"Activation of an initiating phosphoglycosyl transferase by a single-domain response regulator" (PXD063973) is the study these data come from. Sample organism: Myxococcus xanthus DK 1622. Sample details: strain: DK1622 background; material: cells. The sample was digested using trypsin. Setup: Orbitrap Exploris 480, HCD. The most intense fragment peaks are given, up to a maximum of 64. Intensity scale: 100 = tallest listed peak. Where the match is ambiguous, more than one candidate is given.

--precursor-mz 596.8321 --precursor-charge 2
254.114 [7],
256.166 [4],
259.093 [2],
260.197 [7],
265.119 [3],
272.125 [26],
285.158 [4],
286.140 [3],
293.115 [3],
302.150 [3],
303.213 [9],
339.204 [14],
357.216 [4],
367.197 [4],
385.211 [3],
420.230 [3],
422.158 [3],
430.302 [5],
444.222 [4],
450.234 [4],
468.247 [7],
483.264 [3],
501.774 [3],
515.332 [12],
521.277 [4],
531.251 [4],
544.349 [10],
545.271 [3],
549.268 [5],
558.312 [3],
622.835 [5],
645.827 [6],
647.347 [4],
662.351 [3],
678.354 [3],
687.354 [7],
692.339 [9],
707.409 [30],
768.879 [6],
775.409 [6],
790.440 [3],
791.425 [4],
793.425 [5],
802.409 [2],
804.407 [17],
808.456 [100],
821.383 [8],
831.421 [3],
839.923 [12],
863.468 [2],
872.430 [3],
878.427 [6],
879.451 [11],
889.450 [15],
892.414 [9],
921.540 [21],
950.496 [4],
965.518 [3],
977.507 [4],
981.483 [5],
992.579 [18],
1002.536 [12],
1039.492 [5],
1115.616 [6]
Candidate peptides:
- EAAITYNGLIK (prob. 99%)
Elemental formula: C54H89N13O17
Theoretical neutral mass: 1191.6499 Da
Precursor mass error: -0.2 ppm
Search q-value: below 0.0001
Protein: Tetratricopeptide repeat protein (MXAN_4870, Q1D2U5)
Fragment ions: {"y2": 260.197, "y4": 430.302, "y5": 544.349, "y6": 707.409, "y7": 808.456, "y8": 921.540, "y9": 992.579, "b3": 272.125, "b4": 385.211, "y7-H2O": 790.440, "y7-NH3": 791.425, "b3-H2O": 254.114, "b4-H2O": 367.197, "b5-H2O": 468.247, "a4": 357.216, "internal AAI": 256.166, "internal TY": 265.119, "internal NGL": 285.158}